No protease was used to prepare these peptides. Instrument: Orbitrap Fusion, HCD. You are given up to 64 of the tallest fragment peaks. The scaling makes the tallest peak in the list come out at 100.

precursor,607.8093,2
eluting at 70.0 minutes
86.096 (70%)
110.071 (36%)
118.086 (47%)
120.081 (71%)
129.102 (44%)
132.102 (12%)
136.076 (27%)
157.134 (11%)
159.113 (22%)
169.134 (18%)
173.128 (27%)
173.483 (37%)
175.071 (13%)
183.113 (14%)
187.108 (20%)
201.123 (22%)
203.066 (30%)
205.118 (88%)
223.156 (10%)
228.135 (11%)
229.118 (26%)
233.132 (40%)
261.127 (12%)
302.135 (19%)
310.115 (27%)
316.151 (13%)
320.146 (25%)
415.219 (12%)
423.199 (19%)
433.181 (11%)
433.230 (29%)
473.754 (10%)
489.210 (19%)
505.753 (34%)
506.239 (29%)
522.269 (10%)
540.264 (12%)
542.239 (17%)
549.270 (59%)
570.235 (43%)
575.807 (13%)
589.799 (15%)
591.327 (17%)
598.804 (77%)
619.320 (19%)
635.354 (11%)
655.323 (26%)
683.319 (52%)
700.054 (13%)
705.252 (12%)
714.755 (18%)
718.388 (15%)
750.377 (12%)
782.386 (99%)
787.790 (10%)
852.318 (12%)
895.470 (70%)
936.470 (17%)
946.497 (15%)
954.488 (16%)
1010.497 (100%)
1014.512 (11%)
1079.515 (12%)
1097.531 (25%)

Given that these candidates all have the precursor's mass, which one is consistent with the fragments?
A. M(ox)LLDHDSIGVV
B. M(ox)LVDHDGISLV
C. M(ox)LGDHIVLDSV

C

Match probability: 0.99
Peak assignments: 1010.497 [b9], 782.386 [b7], 205.118 [y2], 598.804 [prec-H2O++], 86.096 [L/I immonium], 895.470 [b8], 549.270 [b10++], 683.319 [b6], 118.086 [y1], 570.235 [b5], 233.132 [a2], 110.071 [H immonium], 505.753 [b9++], 203.066 [int DS], 506.239 [b5-CH4SO], 433.230 [y4], 310.115 [int GDH], 229.118 [int LD], 655.323 [a6], 320.146 [y3], 1097.531 [b10], 201.123 [int LD-CO], 187.108 [y2-H2O], 619.320 [b6-CH4SO], 302.135 [y3-H2O], 423.199 [int LGDH], 542.239 [a5], 954.488 [y9], 718.388 [b7-CH4SO], 946.497 [b9-CH4SO], 575.807 [prec-CH4SO++], 175.071 [int DS-CO], 316.151 [int LDS], 415.219 [y4-H2O], 540.264 [b10-H2O++], 1079.515 [b10-H2O], 261.127 [b2]